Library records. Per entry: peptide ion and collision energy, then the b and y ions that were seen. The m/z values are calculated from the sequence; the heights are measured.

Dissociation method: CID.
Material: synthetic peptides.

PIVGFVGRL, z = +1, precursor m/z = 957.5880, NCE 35
310.21 60 b(3)
345.22 40 y(3)
367.23 70 b(4)
444.29 60 y(4)
514.30 430 b(5)
591.36 60 y(5)
613.37 360 b(6)
648.38 90 y(6)
670.39 90 b(7)
747.45 120 y(7)
826.49 999 b(8)
860.54 60 y(8)

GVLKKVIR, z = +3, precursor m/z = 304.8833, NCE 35
157.10 120 b(2)
175.12 30 y(1)
194.14 60 y(3)^2
258.19 30 y(4)^2
270.18 10 b(3)
288.20 130 y(2)
313.22 40 b(6)^2
322.23 90 y(5)^2
369.77 60 b(7)^2
378.78 999 y(6)^2
387.27 80 y(3)
398.28 10 b(4)
428.31 10 y(7)^2
515.37 110 y(4)
526.37 30 b(5)

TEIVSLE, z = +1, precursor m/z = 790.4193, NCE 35
231.10 42 b(2)
261.14 14 y(2)
344.18 253 b(3)
348.18 42 y(3)
443.25 366 b(4)
447.24 169 y(4)
530.28 295 b(5)
560.33 183 y(5)
643.37 999 b(6)

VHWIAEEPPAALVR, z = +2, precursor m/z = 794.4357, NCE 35
237.13 110 b(2)
274.19 20 y(2)
387.27 20 y(3)
423.21 350 b(3)
458.31 20 y(4)
529.35 20 y(5)
536.30 200 b(4)
601.30 10 b(11)^2
607.34 190 b(5)
626.40 20 y(6)
676.37 70 y(12)^2
723.45 999 y(7)
736.38 240 b(6)
744.90 110 y(13)^2
852.49 310 y(8)
865.42 719 b(7)
962.47 20 b(8)
981.54 330 y(9)
1052.57 579 y(10)
1130.56 20 b(10)
1165.66 330 y(11)
1201.60 30 b(11)
1314.68 30 b(12)
1351.74 430 y(12)
1413.75 30 b(13)

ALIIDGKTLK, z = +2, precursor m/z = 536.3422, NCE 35
185.13 90 b(2)
260.20 80 y(2)
298.21 150 b(3)
331.20 20 y(6)^2
361.24 70 y(3)
387.74 50 y(7)^2
406.75 10 b(8)^2
411.30 20 b(4)
444.28 999 y(8)^2
463.29 30 b(9)^2
489.34 30 y(4)
500.82 180 y(9)^2
526.32 190 b(5)
546.36 140 y(5)
661.39 380 y(6)
711.44 10 b(7)
774.47 509 y(7)
812.49 40 b(8)
887.56 240 y(8)
925.57 40 b(9)

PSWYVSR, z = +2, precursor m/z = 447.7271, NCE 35
175.12 20 y(1)
185.09 260 b(2)
262.15 100 y(2)
355.68 70 y(5)^2
361.22 220 y(3)
371.17 100 b(3)
399.20 10 y(6)^2
524.28 549 y(4)
534.23 80 b(4)
633.30 50 b(5)
710.36 999 y(5)
720.34 20 b(6)
797.39 480 y(6)

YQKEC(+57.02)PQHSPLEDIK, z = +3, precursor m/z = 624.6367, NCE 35
260.20 190 y(2)
275.14 30 b(4)^2
292.13 80 b(2)
375.22 10 y(3)
467.71 10 b(7)^2
469.75 20 y(8)^2
536.24 60 b(8)^2
549.27 40 b(4)
579.75 110 b(9)^2
582.31 50 y(10)^2
662.32 70 y(11)^2
709.30 40 b(5)
714.40 130 y(6)
726.84 90 y(12)^2
749.34 40 b(12)^2
790.89 569 y(13)^2
801.44 90 y(7)
806.86 999 b(13)^2
854.92 30 y(14)^2
863.40 90 b(14)^2
934.41 20 b(7)
938.49 30 y(8)
1158.50 10 b(9)

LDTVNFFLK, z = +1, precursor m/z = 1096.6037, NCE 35
330.17 20 b(3)
407.27 120 y(3)
429.23 30 b(4)
543.28 20 b(5)
554.33 180 y(4)
668.38 290 y(5)
690.35 120 b(6)
767.45 60 y(6)
837.41 150 b(7)
868.49 999 y(7)
950.50 130 b(8)
983.52 50 y(8)

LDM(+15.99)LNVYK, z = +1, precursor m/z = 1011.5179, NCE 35
310.18 33 y(2)
376.15 89 b(3)
409.24 122 y(3)
489.24 44 b(4)
523.29 189 y(4)
603.28 189 b(5)
636.37 122 y(5)
702.35 533 b(6)
783.41 999 y(6)
865.41 255 b(7)
898.43 33 y(7)

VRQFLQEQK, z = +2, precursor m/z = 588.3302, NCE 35
256.18 50 b(2)
275.17 140 y(2)
384.24 50 b(3)
386.73 220 b(6)^2
404.21 60 y(3)
451.25 70 b(7)^2
515.28 120 b(8)^2
531.30 130 b(4)
532.27 130 y(4)
538.80 40 y(8)^2
644.39 410 b(5)
645.36 190 y(5)
772.45 500 b(6)
792.43 60 y(6)
901.49 999 b(7)
920.48 80 y(7)
1029.55 390 b(8)

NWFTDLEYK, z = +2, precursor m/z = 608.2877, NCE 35
301.13 230 b(2)
310.18 50 y(2)
439.22 30 y(3)
448.20 130 b(3)
549.25 30 b(4)
551.27 60 y(8)^2
552.30 40 y(4)
664.27 10 b(5)
667.33 50 y(5)
768.38 230 y(6)
777.36 10 b(6)
906.40 30 b(7)
915.45 999 y(7)
1069.46 20 b(8)

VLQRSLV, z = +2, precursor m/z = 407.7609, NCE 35
118.09 54 y(1)
213.16 162 b(2)
301.68 13 y(5)^2
318.20 67 y(3)
341.22 54 b(3)
349.22 999 b(6)^2
358.23 257 y(6)^2
474.30 67 y(4)
497.32 162 b(4)
584.35 67 b(5)
602.36 472 y(5)
697.44 675 b(6)
715.45 67 y(6)